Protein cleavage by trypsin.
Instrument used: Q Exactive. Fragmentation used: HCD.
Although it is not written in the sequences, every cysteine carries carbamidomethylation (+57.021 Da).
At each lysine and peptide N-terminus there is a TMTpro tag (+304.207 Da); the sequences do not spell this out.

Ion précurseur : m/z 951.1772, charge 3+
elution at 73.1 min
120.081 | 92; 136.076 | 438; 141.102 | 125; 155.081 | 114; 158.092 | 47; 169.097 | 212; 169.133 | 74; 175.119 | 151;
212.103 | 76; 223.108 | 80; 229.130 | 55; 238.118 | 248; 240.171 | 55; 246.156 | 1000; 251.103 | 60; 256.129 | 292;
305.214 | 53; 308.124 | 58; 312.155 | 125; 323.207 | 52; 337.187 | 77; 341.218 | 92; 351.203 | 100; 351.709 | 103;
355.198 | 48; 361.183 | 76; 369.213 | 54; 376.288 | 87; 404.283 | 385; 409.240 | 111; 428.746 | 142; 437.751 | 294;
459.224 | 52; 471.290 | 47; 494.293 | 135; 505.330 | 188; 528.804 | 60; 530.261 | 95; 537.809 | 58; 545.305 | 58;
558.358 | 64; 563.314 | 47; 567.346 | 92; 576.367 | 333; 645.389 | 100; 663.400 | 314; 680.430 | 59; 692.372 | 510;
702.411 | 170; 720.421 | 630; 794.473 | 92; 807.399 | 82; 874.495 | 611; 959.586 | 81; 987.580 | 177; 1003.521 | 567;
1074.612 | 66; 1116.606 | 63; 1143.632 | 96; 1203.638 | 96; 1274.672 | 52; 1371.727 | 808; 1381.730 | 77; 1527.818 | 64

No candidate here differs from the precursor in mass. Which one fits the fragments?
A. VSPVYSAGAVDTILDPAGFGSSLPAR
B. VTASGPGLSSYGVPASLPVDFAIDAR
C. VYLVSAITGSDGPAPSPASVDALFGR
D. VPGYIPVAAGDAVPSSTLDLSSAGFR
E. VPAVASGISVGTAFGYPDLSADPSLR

The answer is VTASGPGLSSYGVPASLPVDFAIDAR, option B. Matched ions (b and y): 3 for A, 21 for B, 4 for C, 3 for D and 2 for E.

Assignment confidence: confident
Annotation: 120.08 is immonium F; 136.08 is immonium Y; 141.10 is int PA-CO; 155.08 is int GP; 158.09 is y1-NH3; 169.10 is int PA; 175.12 is y1; 212.10 is int GPG; 223.11 is int SY-CO; 229.13 is y2-NH3; 238.12 is int PAS-H2O; 246.16 is y2; 251.10 is int SY; 256.13 is int PAS; 305.21 is cleaved tag; 308.12 is int SYG; 312.16 is int PVD; 355.20 is int PGLS; 361.18 is y3; 369.21 is int PASL; 376.29 is a1; 404.28 is b1; 459.22 is int PVDF; 505.33 is b2; 530.26 is int PVDFA; 545.31 is y5; 558.36 is b3-H2O; 576.37 is b3; 645.39 is b4-H2O; 663.40 is b4; 692.37 is y6; 702.41 is b5-H2O; 720.42 is b5; 807.40 is y7; 874.50 is b7; 959.59 is a8; 987.58 is b8; 1003.52 is y9; 1074.61 is b9; 1116.61 is y10; 1143.63 is b10-H2O; 1203.64 is y11; 1274.67 is y12; 1371.73 is y13; 1381.73 is b12; 1527.82 is y15